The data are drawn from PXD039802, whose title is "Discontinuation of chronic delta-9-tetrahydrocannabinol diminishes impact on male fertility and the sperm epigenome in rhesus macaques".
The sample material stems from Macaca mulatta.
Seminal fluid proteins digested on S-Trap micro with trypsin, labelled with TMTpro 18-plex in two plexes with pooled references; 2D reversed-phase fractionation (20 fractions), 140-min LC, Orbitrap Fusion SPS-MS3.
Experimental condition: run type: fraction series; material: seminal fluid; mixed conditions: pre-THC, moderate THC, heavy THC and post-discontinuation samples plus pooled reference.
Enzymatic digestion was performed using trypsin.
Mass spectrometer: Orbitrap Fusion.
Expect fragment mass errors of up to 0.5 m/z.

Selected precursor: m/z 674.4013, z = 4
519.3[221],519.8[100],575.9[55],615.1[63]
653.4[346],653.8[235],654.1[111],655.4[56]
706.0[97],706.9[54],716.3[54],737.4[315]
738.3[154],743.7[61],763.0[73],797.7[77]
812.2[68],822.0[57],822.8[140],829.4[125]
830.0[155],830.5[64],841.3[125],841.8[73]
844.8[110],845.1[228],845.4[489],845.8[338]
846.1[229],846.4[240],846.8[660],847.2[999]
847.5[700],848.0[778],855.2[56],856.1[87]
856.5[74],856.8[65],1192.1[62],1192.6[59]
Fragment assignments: 737.4: y7 | 716.3: y10^2+ | 830.0: y12^2+ | 519.3: b4^2+ | 575.9: b5^2+ | 706.0: b7^2+ | 653.4: b9^3+ | 841.3: b15^3+ | 738.3: y7 iso1
Putative peptide: [+304.2071]-GQK[+304.2071]DLLFK[+304.2071]DSAIGFSR (90%)
Formula: C104[13C]21H203N25[15N]6O33; Theoretical neutral mass: 2693.5686 Da; Mass error: +2.8 ppm; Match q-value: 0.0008; Precursor neutral mass: 2693.576 Da